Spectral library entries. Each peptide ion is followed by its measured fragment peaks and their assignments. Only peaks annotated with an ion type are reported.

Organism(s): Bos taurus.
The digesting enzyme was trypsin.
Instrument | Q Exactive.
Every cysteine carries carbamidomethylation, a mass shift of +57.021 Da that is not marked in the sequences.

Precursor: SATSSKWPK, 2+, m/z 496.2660
BEGIN PEAKS
(129.103, 25) [y1-H2O]
(130.087, 2) [y1-NH3]
(131.082, 100) [a2]
(145.098, 2) [int(AT-CO)]
(147.113, 20) [y1]
(159.077, 73) [b2]
(161.093, 9) [int(TS-CO)]
(171.077, 6) [int(TS-H2O)]
(173.093, 6) [int(AT)]
(189.088, 6) [int(TS)]
(216.135, 8) [int(SK)]
(226.156, 13) [y2-H2O]
(232.130, 2) [a3]
(242.115, 9) [b3-H2O]
(244.167, 46) [y2]
(260.125, 13) [b3]
(303.168, 8) [int(SSK)]
(315.182, 2) [int(KW)]
(323.192, 2) [y5²⁺]
(329.147, 8) [b4-H2O]
(366.707, 2) [y6²⁺]
(402.215, 5) [int(SKW)]
(404.216, 9) [int(TSSK)]
(408.226, 2) [y7-H2O²⁺]
(417.231, 22) [y7²⁺]
(430.247, 22) [y3]
(443.745, 2) [y8-H2O²⁺]
(452.749, 6) [y8²⁺]
(487.261, 7) [precursor-H2O²⁺]
(489.247, 15) [int(SSKW)]
(558.342, 3) [y4]
(562.282, 2) [b6]
(645.374, 29) [y5]
(714.395, 2) [y6-H2O]
(720.368, 2) [a7]
(730.352, 7) [b7-H2O]
(732.406, 56) [y6]
(748.366, 18) [b7]
(815.442, 3) [y7-H2O]
(833.454, 56) [y7]
(904.492, 2) [y8]
END PEAKS
Match probability: 0.99